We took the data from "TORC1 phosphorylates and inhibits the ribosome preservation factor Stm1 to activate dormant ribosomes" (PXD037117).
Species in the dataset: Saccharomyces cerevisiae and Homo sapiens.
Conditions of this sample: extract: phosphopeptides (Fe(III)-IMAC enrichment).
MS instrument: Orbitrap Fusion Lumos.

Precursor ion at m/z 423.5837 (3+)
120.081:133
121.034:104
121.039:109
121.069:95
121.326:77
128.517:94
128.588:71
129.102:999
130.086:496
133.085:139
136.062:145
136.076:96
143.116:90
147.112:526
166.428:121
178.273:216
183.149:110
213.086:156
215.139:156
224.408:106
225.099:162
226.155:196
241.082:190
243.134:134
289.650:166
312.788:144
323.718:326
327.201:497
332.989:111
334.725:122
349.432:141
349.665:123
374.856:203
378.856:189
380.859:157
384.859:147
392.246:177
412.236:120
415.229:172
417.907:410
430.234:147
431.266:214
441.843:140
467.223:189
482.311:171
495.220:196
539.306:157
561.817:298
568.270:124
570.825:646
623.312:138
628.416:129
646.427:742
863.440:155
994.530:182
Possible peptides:
- KKTGKTLS(+79.97)VVK, probability 65%
- KKT(+79.97)GKTLSVVK, probability 15%
- KKTGKT(+79.97)LSVVK, probability 10%
Measured neutral mass: 1267.729 Da
Assignments (best match): y1 = 147.11; y10++ = 570.83; b2++ = 129.10; b10++ = 561.82; y1-NH3 = 130.09; y4-NH3 = 495.22; y6-H3PO4 = 628.42; y9-H2O = 994.53; prec-NH3+++ = 417.91